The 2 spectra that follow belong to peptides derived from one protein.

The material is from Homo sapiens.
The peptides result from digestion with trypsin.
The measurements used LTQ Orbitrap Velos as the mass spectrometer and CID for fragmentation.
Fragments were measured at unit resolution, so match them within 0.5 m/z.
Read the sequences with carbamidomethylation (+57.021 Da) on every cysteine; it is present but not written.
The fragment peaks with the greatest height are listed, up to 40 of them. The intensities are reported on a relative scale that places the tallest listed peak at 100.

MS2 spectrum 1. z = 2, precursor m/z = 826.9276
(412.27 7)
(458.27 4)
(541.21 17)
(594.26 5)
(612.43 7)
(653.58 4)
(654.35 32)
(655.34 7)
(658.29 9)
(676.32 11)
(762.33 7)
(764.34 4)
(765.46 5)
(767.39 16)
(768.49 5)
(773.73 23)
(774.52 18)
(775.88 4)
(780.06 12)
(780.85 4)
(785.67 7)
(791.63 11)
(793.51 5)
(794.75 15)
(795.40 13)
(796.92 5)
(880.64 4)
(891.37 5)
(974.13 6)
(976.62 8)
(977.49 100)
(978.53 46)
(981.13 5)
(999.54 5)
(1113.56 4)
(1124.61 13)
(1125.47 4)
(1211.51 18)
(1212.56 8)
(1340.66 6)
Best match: VAAAESM(+15.99)PLLLECAR(+6.02) (confidence 99%)
Fragment assignments:
(412.27 7) [y3]
(458.27 4) [unassigned]
(541.21 17) [y4]
(594.26 5) [unassigned]
(612.43 7) [unassigned]
(653.58 4) [unassigned]
(654.35 32) [y5]
(655.34 7) [y5 M+1]
(658.29 9) [b7-H2O]
(676.32 11) [b7]
(762.33 7) [unassigned]
(764.34 4) [unassigned]
(765.46 5) [unassigned]
(767.39 16) [y6]
(768.49 5) [y6 M+1]
(773.73 23) [unassigned]
(774.52 18) [unassigned]
(775.88 4) [unassigned]
(780.06 12) [unassigned]
(780.85 4) [unassigned]
(785.67 7) [unassigned]
(791.63 11) [unassigned]
(793.51 5) [unassigned]
(794.75 15) [unassigned]
(795.40 13) [unassigned]
(796.92 5) [unassigned]
(880.64 4) [y7]
(891.37 5) [unassigned]
(974.13 6) [unassigned]
(976.62 8) [unassigned]
(977.49 100) [y8]
(978.53 46) [y8 M+1]
(981.13 5) [unassigned]
(999.54 5) [b10]
(1113.56 4) [unassigned]
(1124.61 13) [y9]
(1125.47 4) [y9 M+1]
(1211.51 18) [y10]
(1212.56 8) [y10 M+1]
(1340.66 6) [y11]

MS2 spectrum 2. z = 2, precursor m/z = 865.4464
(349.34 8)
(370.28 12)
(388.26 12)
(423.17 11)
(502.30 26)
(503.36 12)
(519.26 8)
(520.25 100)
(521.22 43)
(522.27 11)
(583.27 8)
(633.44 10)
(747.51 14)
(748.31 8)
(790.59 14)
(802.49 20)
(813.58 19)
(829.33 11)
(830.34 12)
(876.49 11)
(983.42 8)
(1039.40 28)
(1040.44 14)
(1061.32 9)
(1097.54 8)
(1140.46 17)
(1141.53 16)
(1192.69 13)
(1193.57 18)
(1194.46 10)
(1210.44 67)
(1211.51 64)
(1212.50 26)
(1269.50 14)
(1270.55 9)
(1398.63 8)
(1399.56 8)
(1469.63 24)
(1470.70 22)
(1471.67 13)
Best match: K(+4.03)QAEETYENIPGQSK(+4.03) (confidence 99%)
Fragment assignments:
(349.34 8) [unassigned]
(370.28 12) [unassigned]
(388.26 12) [unassigned]
(423.17 11) [y4]
(502.30 26) [unassigned]
(503.36 12) [unassigned]
(519.26 8) [unassigned]
(520.25 100) [y5]
(521.22 43) [y5 M+1]
(522.27 11) [unassigned]
(583.27 8) [unassigned]
(633.44 10) [y6]
(747.51 14) [unassigned]
(748.31 8) [unassigned]
(790.59 14) [unassigned]
(802.49 20) [unassigned]
(813.58 19) [unassigned]
(829.33 11) [unassigned]
(830.34 12) [unassigned]
(876.49 11) [y8]
(983.42 8) [b8]
(1039.40 28) [y9]
(1040.44 14) [y9 M+1]
(1061.32 9) [unassigned]
(1097.54 8) [b9]
(1140.46 17) [y10]
(1141.53 16) [unassigned]
(1192.69 13) [unassigned]
(1193.57 18) [unassigned]
(1194.46 10) [unassigned]
(1210.44 67) [b10]
(1211.51 64) [b10 M+1]
(1212.50 26) [unassigned]
(1269.50 14) [y11]
(1270.55 9) [y11 M+1]
(1398.63 8) [y12]
(1399.56 8) [y12 M+1]
(1469.63 24) [y13]
(1470.70 22) [y13 M+1]
(1471.67 13) [unassigned]

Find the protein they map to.
Importin-5 (IPO5, O00410).

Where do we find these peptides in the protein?
KQAEETYENIPGQSK (27-41), VAAAESMPLLLECAR (721-735).

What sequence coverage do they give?
The peptides include 30 of the 1097 residues of the protein (3%).